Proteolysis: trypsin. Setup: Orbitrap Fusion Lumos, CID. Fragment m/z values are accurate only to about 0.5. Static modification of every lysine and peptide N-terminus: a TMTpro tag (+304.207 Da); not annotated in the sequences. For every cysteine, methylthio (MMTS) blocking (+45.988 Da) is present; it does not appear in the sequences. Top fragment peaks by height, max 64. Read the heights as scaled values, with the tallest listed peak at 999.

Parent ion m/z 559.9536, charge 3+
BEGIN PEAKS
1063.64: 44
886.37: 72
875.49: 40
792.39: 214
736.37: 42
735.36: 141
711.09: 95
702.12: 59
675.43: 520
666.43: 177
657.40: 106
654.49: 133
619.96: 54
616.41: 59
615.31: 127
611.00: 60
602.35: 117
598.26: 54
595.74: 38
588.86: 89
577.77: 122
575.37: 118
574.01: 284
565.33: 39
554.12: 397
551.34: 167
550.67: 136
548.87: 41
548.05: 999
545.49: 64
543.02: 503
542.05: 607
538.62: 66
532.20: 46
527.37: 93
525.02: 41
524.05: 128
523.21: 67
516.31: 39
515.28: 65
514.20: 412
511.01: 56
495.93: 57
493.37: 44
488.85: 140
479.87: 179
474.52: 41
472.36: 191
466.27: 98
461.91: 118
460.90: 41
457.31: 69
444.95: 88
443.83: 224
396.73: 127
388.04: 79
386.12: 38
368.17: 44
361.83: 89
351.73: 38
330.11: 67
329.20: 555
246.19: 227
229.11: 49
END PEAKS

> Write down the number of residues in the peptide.
15 amino acid residues.

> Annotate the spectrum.
229.11 [y4 2+], 329.20 [y3], 351.73 [y7 2+], 396.73 [b6 2+], 443.83 [y9 2+], 457.31 [y4], 472.36 [y10 2+], 479.87 [b8-H2O 2+], 488.85 [b8 2+], 514.20 [y5], 515.28 [y5 M+1], 523.21 [b9-H2O 2+], 527.37 [y11-H2O 2+], 554.12 [parent-H2O 3+], 574.01 [b10-H2O 2+], 598.26 [y6-NH3], 602.35 [b11-H2O 2+], 615.31 [y6], 616.41 [y6 M+1], 666.43 [b12-H2O 2+], 675.43 [b12 2+], 735.36 [b5], 736.37 [b5 M+1], 792.39 [b6], 886.37 [y9], 1063.64 [b9]

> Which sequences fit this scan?
1) TGSGQGPSSTGQPGR (confident, 99%)

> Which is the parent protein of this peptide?
Protein AHNAK2 (AHNAK2, Q8IVF2), residues 330 to 344.